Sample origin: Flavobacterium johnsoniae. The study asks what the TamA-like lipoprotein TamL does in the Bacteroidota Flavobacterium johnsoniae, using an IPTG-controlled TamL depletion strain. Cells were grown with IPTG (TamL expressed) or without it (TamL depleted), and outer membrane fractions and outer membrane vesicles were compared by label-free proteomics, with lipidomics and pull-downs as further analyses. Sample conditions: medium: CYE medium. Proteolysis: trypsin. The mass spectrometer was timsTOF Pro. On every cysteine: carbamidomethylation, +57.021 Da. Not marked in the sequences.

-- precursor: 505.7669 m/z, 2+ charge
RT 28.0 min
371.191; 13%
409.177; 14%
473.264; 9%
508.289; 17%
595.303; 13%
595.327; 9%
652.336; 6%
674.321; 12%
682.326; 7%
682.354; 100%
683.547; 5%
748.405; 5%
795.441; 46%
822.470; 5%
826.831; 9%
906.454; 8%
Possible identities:
  NTLSSYAVR (99%)
Precursor error: -0.0 ppm
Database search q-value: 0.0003
Measured neutral mass: 1009.519 Da
Identified fragments: 508.29 y4 | 595.33 y5 | 682.35 y6 | 795.44 y7